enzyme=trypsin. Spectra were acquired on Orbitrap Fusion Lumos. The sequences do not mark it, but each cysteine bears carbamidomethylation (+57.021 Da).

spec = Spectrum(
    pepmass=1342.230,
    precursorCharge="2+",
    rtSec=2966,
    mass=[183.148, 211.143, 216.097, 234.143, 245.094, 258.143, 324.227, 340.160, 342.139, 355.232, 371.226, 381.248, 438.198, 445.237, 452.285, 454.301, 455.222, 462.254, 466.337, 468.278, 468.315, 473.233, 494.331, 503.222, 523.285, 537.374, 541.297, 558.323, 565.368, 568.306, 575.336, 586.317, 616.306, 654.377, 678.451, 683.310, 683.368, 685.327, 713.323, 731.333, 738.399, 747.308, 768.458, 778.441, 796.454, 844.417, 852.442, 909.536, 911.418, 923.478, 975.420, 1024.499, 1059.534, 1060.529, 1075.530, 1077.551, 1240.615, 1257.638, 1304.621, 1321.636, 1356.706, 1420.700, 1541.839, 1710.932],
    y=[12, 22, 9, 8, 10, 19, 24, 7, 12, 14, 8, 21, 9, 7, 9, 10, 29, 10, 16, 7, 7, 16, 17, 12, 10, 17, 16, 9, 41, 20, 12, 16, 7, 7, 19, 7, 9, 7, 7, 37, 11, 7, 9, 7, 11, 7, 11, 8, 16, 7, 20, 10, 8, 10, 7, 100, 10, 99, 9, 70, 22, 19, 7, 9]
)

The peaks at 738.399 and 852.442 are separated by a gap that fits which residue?
The gap comes to 114.043. The residue that fits is asparagine (N), residue mass 114.043.

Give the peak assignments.
m/z 234.143: y2 +SK
m/z 462.254: y4 +DI
m/z 575.336: y5 +L
m/z 738.399: y6 +Y
m/z 852.442: y7 +N
m/z 923.478: y8 +A
m/z 1077.551: y10 +PG
m/z 1321.636: y12 +PM(+15.99)
m/z 1420.700: y13 +V
m/z 473.233: b5
m/z 586.317: b6 +L
m/z 683.368: b7 +P
m/z 796.454: b8 +L
m/z 909.536: b9 +I
m/z 1059.534: y10-H2O
m/z 1060.529: y10-NH3
m/z 1257.638: y12-CH4SO
m/z 1304.621: y12-NH3
m/z 1356.706: y13-CH4SO
m/z 1710.932: y17-CH4SO
m/z 455.222: b5-H2O
m/z 568.306: b6-H2O
m/z 778.441: b8-H2O
m/z 445.237: a5
m/z 558.323: a6
m/z 768.458: a8
m/z 258.143: internal-SGL
m/z 324.227: internal-LPL
m/z 340.160: internal-PGAN
m/z 355.232: internal-IGLA
m/z 381.248: internal-GLPL
m/z 494.331: internal-PLIGL
m/z 503.222: internal-PGANY
m/z 565.368: internal-PLIGLA
m/z 616.306: internal-PGANYL

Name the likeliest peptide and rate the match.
{"LSQSGLPLIGLAIVPM(+15.99)PGANYLDISK": "secure, 99%"}

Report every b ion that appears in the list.
b5, b6, b7, b8 and b9.

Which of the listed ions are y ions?
y2, y4, y5, y6, y7, y8, y10, y12 and y13.

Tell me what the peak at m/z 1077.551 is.
That's y10 at m/z 1077.551, in other words the last 10 residues (PGANYLDISK), charge 1+.

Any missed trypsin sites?
Zero.